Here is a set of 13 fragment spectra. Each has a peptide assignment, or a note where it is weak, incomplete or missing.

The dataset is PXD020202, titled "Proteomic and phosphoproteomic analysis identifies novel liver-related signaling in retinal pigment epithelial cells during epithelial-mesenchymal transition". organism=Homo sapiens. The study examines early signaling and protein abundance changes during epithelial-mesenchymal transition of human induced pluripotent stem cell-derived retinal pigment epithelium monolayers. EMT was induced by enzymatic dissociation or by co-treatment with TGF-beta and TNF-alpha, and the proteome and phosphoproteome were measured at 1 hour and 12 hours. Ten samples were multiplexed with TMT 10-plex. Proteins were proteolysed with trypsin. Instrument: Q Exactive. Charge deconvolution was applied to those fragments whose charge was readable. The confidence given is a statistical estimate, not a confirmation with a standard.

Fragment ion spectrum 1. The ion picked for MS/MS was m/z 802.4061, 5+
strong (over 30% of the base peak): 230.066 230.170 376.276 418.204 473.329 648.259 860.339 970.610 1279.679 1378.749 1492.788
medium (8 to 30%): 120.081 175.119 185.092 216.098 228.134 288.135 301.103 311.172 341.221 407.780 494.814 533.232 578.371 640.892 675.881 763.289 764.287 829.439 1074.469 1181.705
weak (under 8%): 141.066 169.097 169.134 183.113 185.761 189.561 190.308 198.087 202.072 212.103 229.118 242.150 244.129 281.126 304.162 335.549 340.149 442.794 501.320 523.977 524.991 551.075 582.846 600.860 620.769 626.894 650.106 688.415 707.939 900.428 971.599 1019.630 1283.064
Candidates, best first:
#1 [TMT6plex]-K[TMT6plex]INSS[Phospho]PNVNTTASGVEDLNIIQVTIPDDDNER picked at isotope +1, 0.65
#2 [TMT6plex]-K[TMT6plex]INS[Phospho]SPNVNTTASGVEDLNIIQVTIPDDDNER picked at isotope +1, 0.20
Localization is not certain.
Neutral mass: 4006.994 Da (M+1 peak)
Fragment matches for the first candidate: 175.12 y1; 198.09 int NT-H2O; 212.10 int PN; 216.10 int NT; 228.13 int IN; 229.12 int VE; 230.17 whole tag; 242.15 int IQ; 244.13 int SGV; 304.16 y2; 311.17 int PNV; 341.22 int LNI; 407.78 b3++; 418.20 y3; 533.23 y4; 640.89 b8-H3PO4++; 648.26 y5; 763.29 y6; 764.29 y6 13C; 860.34 y7; 970.61 b5-H3PO4; 1074.47 y9; 1181.71 b7-H3PO4; 1279.68 b7; 1378.75 b8; 1492.79 b9

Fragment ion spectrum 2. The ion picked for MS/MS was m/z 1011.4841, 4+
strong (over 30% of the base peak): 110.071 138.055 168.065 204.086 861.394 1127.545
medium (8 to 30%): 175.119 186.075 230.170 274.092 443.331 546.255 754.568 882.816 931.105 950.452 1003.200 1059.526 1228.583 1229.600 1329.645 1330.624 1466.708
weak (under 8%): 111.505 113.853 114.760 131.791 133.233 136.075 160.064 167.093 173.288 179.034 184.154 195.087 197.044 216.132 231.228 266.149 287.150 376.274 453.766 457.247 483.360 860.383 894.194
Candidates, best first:
#1 [TMT6plex]-SC[Carbamidomethyl]SVTDAVAEQGHLPPPSVAY[Phospho]VHTTPGLPSGWEER picked at isotope +2, 0.25
#2 [TMT6plex]-SC[Carbamidomethyl]S[Phospho]VTDAVAEQGHLPPPSVAYVHTTPGLPSGWEER picked at isotope +2, 0.15
#3 [TMT6plex]-S[Phospho]C[Carbamidomethyl]SVTDAVAEQGHLPPPSVAYVHTTPGLPSGWEER picked at isotope +2, 0.10
#4 [TMT6plex]-SC[Carbamidomethyl]SVTDAVAEQGHLPPPS[Phospho]VAYVHTTPGLPSGWEER picked at isotope +2, 0.05
Localization is not certain.
Neutral mass: 4041.907 Da (M+2 peak)
Fragment matches for the first candidate: 110.07 immonium H; 136.08 immonium Y; 167.09 int GH-CO; 175.12 y1; 195.09 int GH; 230.17 whole tag; 546.26 b3-H2O; 860.38 y7; 861.39 b6-H2O; 950.45 b7; 1127.55 y10; 1228.58 y11; 1329.65 y12; 1466.71 y13

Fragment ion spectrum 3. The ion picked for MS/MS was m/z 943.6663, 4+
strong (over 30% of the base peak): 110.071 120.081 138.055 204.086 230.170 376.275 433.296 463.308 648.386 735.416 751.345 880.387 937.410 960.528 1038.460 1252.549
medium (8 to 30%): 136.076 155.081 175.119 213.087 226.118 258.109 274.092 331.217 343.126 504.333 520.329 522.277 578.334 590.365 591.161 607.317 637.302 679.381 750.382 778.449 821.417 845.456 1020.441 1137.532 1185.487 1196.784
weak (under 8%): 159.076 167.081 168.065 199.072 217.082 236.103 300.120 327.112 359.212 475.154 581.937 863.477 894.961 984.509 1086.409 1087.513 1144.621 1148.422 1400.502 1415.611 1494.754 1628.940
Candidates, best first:
#1 [TMT6plex]-TTS[Phospho]EDNEVFGEADANQNNGTSSQDTAVTDSK[TMT6plex] picked at isotope +1, 0.45
#2 [TMT6plex]-TT[Phospho]SEDNEVFGEADANQNNGTSSQDTAVTDSK[TMT6plex] picked at isotope +1, 0.40
Localization is not certain.
Neutral mass: 3770.636 Da (M+1 peak)
Fragment matches for the first candidate: 120.08 immonium F; 230.17 whole tag; 331.22 b1; 376.28 y1; 463.31 y2; 578.33 y3; 679.38 y4; 778.45 y5; 1086.41 b7; 1087.51 b8-H3PO4; 1185.49 b8

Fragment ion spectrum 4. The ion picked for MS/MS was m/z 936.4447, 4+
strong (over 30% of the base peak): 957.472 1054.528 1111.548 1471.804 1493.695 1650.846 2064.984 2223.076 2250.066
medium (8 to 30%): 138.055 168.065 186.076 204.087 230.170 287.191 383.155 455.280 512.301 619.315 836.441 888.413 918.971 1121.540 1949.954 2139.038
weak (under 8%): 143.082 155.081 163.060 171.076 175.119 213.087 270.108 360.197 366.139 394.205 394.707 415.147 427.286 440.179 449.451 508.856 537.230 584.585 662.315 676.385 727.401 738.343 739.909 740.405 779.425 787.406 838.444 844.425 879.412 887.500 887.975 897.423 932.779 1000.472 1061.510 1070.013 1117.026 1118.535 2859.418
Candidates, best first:
#1 [TMT6plex]-GPAGPP[Oxidation]GGP[Oxidation]GDK[TMT6plex]GDP[Oxidation]GEDGQP[Oxidation]GPDGPP[Oxidation]GPAGTTGQR, 0.70
Neutral mass: 3741.750 Da
Fragment matches: 143.08 int P[Oxidation]G-CO; 155.08 int GP; 171.08 int P[Oxidation]G; 175.12 y1; 213.09 int PD; 230.17 whole tag; 270.11 int GPD; 287.19 b1; 360.20 y3; 383.16 int P[Oxidation]GPD; 394.21 y8++; 415.15 int DP[Oxidation]GE; 427.29 a3; 440.18 int P[Oxidation]GPDG; 455.28 b3; 512.30 b4; 537.23 int P[Oxidation]GPDGP; 619.32 y6; 662.32 y14++; 738.34 y16-H2O++; 739.91 b12++; 740.41 b12++ 13C; 779.43 b7; 787.41 y8; 836.44 b8; 844.43 y9; 957.47 y10; 1054.53 y11; 1061.51 b19++; 1111.55 y12; 1117.03 b20-NH3++; 1121.54 b11; 1493.70 y16; 1650.85 b14; 1949.95 b17; 2064.98 b18; 2250.07 b20

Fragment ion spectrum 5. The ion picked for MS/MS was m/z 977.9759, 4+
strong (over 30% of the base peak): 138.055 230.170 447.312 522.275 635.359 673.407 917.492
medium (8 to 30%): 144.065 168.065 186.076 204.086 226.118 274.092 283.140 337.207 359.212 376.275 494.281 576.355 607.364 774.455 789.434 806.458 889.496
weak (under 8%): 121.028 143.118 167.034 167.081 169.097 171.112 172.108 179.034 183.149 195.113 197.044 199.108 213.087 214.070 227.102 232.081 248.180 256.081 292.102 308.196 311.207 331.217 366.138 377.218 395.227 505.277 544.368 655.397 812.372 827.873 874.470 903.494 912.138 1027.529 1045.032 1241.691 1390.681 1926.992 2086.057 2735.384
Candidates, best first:
#1 [TMT6plex]-EYIPGQPPLSQSSDSS[Phospho]PTRNSEPAGLETPEAK[TMT6plex] picked at isotope +1, 0.30
#2 [TMT6plex]-EYIPGQPPLS[Phospho]QSSDSSPTRNSEPAGLETPEAK[TMT6plex] picked at isotope +1, 0.10
#3 [TMT6plex]-EYIPGQPPLSQSSDSSPTRNS[Phospho]EPAGLETPEAK[TMT6plex] picked at isotope +1, 0.10
#4 [TMT6plex]-EYIPGQPPLSQSSDS[Phospho]SPTRNSEPAGLETPEAK[TMT6plex] picked at isotope +1, 0.10
Localization is not certain.
Neutral mass: 3907.874 Da (M+1 peak)
Fragment matches for the first candidate: 143.12 int GL-CO; 169.10 int PA; 171.11 int GL; 195.11 int PP; 199.11 int PT; 226.12 int QP; 227.10 int EP; 230.17 whole tag; 283.14 int PGQ; 308.20 int PPL; 331.22 a1; 337.21 y4++; 359.21 b1; 376.28 y1; 395.23 int PPLS; 447.31 y2; 494.28 a2; 522.28 b2; 576.36 y3; 607.36 a3; 635.36 b3; 655.40 y4-H2O; 673.41 y4; 774.46 y5; 789.43 b5; 889.50 a6; 903.49 y6; 917.49 b6; 1241.69 y10

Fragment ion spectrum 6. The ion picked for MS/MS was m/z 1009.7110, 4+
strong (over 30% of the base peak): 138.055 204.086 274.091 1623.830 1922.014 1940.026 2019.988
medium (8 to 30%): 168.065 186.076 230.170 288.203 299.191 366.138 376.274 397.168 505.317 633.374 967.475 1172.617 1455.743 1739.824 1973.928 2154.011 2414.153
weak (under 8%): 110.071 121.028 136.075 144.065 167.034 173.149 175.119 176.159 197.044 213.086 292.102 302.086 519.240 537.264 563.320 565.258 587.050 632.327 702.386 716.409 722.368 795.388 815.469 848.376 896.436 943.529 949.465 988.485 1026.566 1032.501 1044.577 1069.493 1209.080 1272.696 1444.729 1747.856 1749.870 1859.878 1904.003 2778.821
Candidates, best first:
#1 [TMT6plex]-LTEELQTVENGYHDNPTLEVM[Oxidation]ETSS[Phospho]EMQEK[TMT6plex], 0.20
#2 [TMT6plex]-LTEELQTVENGYHDNPTLEVM[Oxidation]ETS[Phospho]SEMQEK[TMT6plex], 0.15
#3 [TMT6plex]-LTEELQTVENGYHDNPTLEVM[Oxidation]ET[Phospho]SSEMQEK[TMT6plex], 0.15
#4 [TMT6plex]-LTEELQTVENGY[Phospho]HDNPTLEVMETSSEM[Oxidation]QEK[TMT6plex], 0.15
Localization is not certain.
Neutral mass: 4034.815 Da
Fragment matches for the first candidate: 110.07 immonium H; 136.08 immonium Y; 230.17 whole tag; 376.27 y1; 505.32 y2; 633.37 y3; 702.39 b4; 815.47 b5; 943.53 b6; 1026.57 b7-H2O; 1044.58 b7; 1272.70 b9; 2154.01 b17-NH3

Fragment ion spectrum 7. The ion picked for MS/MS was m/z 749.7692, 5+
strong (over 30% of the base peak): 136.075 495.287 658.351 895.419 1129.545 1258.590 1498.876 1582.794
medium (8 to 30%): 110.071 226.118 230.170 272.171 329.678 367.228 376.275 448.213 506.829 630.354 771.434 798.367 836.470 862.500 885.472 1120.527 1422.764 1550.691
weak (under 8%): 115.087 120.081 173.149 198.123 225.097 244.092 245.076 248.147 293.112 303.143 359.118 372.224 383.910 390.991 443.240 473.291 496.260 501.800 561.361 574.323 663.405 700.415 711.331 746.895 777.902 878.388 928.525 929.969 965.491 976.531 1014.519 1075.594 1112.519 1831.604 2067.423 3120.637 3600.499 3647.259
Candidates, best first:
#1 [TMT6plex]-HQYINEDEYEVNLK[TMT6plex]DFEPQPGNMSHPR, 0.99
Calculated monoisotopic mass: 3743.8044 Da | Error: +1.4 ppm | Matched intensity: 70% | Neutral mass: 3743.810 Da
Fragment matches: 110.07 immonium H; 120.08 immonium F; 136.08 immonium Y; 198.12 int PQ-CO; 225.10 int SH; 226.12 int PQ; 230.17 whole tag; 244.09 int NE; 245.08 int ED; 248.15 b2++; 272.17 y2; 293.11 int EY; 329.68 b3++; 359.12 int NED; 367.23 b1; 443.24 b5++; 448.21 y8++; 473.29 int K[TMT6plex]D; 495.29 b2; 496.26 y4; 630.35 a3; 658.35 b3; 700.42 int NLK[TMT6plex]D; 711.33 b9++; 771.43 b4; 798.37 y7; 878.39 y8-NH3; 885.47 b5; 895.42 y8; 1014.52 b6; 1112.52 b7-NH3; 1120.53 y10; 1129.55 b7; 1258.59 b8; 1550.69 b10

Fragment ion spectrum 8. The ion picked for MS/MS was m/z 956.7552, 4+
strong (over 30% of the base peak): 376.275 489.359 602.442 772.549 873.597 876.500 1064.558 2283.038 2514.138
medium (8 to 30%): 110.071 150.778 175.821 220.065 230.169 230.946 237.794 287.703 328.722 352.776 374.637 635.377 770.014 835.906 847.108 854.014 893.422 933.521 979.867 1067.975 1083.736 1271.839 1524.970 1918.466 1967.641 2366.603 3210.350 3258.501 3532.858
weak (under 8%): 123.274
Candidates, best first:
#1 [TMT6plex]-FVSAIEGMHPN[Deamidated]QEDHETFVDINPLTGIILK[TMT6plex], 0.65
#2 [TMT6plex]-FVSAIEGMHPNQ[Deamidated]EDHETFVDINPLTGIILK[TMT6plex], 0.20
Localization is not certain.
Neutral mass: 3822.992 Da
Fragment matches for the first candidate: 110.07 immonium H; 230.17 whole tag; 376.28 y1; 489.36 y2; 602.44 y3; 772.55 y5; 835.91 b13++; 873.60 y6; 876.50 b6; 893.42 b14++; 933.52 b7; 1064.56 b8; 1067.98 b17-H2O++; 1083.74 y8; 1524.97 y12; 2283.04 b18-NH3; 2514.14 b20

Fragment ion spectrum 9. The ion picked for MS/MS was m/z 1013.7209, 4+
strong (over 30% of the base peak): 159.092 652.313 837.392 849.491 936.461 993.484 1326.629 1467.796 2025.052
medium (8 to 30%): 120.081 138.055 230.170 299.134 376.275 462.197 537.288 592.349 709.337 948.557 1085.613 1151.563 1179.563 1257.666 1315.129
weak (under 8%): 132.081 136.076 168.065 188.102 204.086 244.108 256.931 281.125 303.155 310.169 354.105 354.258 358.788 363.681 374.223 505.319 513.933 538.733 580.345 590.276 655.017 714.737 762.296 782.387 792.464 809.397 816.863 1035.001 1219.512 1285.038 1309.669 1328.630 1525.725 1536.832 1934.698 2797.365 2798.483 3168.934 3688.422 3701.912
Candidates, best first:
#1 [TMT6plex]-GSYN[Deamidated]GQVGWFPS[Phospho]NYVTEEGDSPLGDHVGSLSEK[TMT6plex], 0.90
Calculated monoisotopic mass: 4050.8566 Da | Error: -0.5 ppm | Matched intensity: 73% | Neutral mass: 4050.854 Da
Fragment matches: 120.08 immonium F; 136.08 immonium Y; 159.09 immonium W; 230.17 whole tag; 244.11 int GW; 374.22 b2; 376.28 y1; 505.32 y2; 537.29 b3; 592.35 y3; 652.31 b4; 709.34 b5; 792.46 y5; 809.40 a6; 837.39 b6; 849.49 y6; 936.46 b7; 948.56 y7; 993.48 b8; 1035.00 y18-NH3++; 1085.61 y8; 1151.56 a9; 1179.56 b9; 1257.67 y10; 1326.63 b10; 1467.80 y12; 1536.83 y13-H2O

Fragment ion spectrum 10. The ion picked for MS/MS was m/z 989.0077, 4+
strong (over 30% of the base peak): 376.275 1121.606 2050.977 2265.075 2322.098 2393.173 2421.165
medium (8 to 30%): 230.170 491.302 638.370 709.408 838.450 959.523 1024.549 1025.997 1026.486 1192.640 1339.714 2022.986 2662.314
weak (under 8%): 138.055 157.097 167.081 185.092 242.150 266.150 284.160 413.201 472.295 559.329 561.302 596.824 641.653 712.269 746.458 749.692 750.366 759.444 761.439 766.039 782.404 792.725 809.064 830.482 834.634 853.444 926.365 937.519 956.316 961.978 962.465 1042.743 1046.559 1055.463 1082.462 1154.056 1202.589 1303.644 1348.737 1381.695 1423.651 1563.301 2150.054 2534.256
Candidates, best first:
#1 [TMT6plex]-LESLSAESHRPPGNC[Carbamidomethyl]GEVN[Deamidated]GVIAGVAPSVEAFDK[TMT6plex], 0.70
#2 [TMT6plex]-LESLSAESHRPPGN[Deamidated]C[Carbamidomethyl]GEVNGVIAGVAPSVEAFDK[TMT6plex], 0.15
Localization is not certain.
Neutral mass: 3952.002 Da
Fragment matches for the first candidate: 157.10 int GV; 167.08 int PS-H2O; 185.09 int PS; 230.17 whole tag; 242.15 int IAG; 266.15 int PSV-H2O; 284.16 int PSV; 376.28 y1; 413.20 int PSVE; 472.30 b2; 491.30 y2; 559.33 b3; 561.30 y8++; 596.82 y9++; 638.37 y3; 709.41 y4; 759.44 b5; 830.48 b6; 838.45 y5; 937.52 y6; 959.52 b7; 1024.55 y7; 1026.00 b17++; 1046.56 b8; 1121.61 y8; 1192.64 y9; 1339.71 b10; 1348.74 y11; 2022.99 a17; 2050.98 b17; 2150.05 b18; 2265.08 b19; 2322.10 b20; 2393.17 a21; 2421.17 b21; 2534.26 b22; 2662.31 b24

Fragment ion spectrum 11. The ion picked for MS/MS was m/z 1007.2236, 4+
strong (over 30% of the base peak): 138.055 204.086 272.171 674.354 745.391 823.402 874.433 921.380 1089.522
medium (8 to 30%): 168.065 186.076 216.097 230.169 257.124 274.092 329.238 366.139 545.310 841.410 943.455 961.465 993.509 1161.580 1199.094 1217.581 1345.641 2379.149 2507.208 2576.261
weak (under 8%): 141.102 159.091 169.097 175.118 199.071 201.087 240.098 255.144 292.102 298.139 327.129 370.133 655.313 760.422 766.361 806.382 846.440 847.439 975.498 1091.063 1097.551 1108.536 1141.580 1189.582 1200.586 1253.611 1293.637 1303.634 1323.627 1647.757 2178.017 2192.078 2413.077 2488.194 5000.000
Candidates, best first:
#1 [TMT6plex]-VSEEAESQQQWDTSK[TMT6plex]GEQVSQNGLPAEQGS[Phospho]PR picked at isotope +1, 0.98
Calculated monoisotopic mass: 4023.8853 Da | Matched intensity: 69% | Neutral mass: 4024.865 Da (M+1 peak)
Fragment matches: 141.10 int PA-CO; 159.09 immonium W; 169.10 int PA; 175.12 y1; 201.09 int EA; 216.10 int SQ; 230.17 whole tag; 255.14 y2-NH3; 257.12 int QQ; 272.17 y2; 298.14 int PAE; 329.24 b1; 545.31 b3; 655.31 y6-H3PO4; 674.35 b4; 745.39 b5; 823.40 y8-H3PO4; 846.44 a6; 847.44 a6 13C; 874.43 b6; 921.38 y8; 943.46 b7-H2O; 961.47 b7; 993.51 y10-H3PO4; 1089.52 b8; 1189.58 b17++; 1217.58 b9; 1253.61 b18++; 1345.64 b10; 1647.76 y15; 2192.08 b15; 2379.15 y20; 2488.19 b18-H2O

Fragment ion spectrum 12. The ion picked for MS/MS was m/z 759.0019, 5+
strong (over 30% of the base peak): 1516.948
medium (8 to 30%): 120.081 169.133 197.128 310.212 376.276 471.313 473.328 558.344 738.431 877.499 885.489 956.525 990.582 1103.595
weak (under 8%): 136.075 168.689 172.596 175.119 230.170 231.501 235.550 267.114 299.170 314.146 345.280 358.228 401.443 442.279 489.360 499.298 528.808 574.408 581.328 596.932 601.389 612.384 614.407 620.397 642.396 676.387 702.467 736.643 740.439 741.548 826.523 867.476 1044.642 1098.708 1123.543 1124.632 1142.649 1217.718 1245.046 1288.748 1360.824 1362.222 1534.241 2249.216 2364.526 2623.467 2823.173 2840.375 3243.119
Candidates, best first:
#1 [TMT6plex]-QLSPTEAFPVLVGDMDNSGSLNAQVIHQLGPGLR picked at isotope +1, 0.80
Neutral mass: 3789.973 Da (M+1 peak)
Fragment matches: 120.08 immonium F; 175.12 y1; 230.17 whole tag; 299.17 int LNA; 310.21 int PVL; 314.15 int NAQ; 358.23 b1; 442.28 y4; 471.31 b2; 499.30 y5; 558.34 b3; 581.33 int PVLVGD; 612.38 y6; 738.43 b5-H2O; 740.44 y7; 867.48 b6-H2O; 877.50 y8; 885.49 b6; 956.53 b7; 990.58 y9; 1103.60 b8; 1217.72 y11; 1288.75 y12

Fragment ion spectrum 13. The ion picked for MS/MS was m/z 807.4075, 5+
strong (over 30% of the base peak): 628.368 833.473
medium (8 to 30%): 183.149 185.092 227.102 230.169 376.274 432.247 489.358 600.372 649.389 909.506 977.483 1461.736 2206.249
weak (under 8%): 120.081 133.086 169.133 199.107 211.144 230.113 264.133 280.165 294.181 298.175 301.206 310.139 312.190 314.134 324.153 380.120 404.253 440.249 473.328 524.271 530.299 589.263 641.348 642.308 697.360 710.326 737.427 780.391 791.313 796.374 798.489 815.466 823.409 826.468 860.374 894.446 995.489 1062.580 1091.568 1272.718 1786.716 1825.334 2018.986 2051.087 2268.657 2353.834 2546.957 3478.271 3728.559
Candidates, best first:
#1 [TMT6plex]-AMPVPTT[Phospho]PEFQSPVTTDQPISPEPITQPSC[Carbamidomethyl]IK[TMT6plex] picked at isotope +1, 0.40
#2 [TMT6plex]-AMPVPTTPEFQSPVTTDQPIS[Phospho]PEPITQPSC[Carbamidomethyl]IK[TMT6plex] picked at isotope +1, 0.20
#3 [TMT6plex]-AMPVPTTPEFQS[Phospho]PVTTDQPISPEPITQPSC[Carbamidomethyl]IK[TMT6plex] picked at isotope +1, 0.20
Localization is not certain.
Neutral mass: 4032.001 Da (M+1 peak)
Fragment matches for the first candidate: 120.08 immonium F; 183.15 int PI-CO; 185.09 int SP; 199.11 int PT; 211.14 int PI; 227.10 int PE; 230.11 int TQ; 230.17 whole tag; 280.17 int VPT-H2O; 294.18 int PVP; 298.18 int VPT; 301.21 b1; 312.19 int PIT; 314.13 int SPE; 324.15 int PEP; 376.27 y1; 380.12 int PTT[Phospho]; 404.25 a2; 432.25 b2; 440.25 int PITQ; 489.36 y2; 524.27 int PISPE; 589.26 int PEFQS; 600.37 a4; 628.37 b4; 642.31 int PVTTDQ; 649.39 y3; 815.47 y5-H2O; 826.47 b6; 833.47 y5; 909.51 b7-H3PO4; 1062.58 y7; 1272.72 y9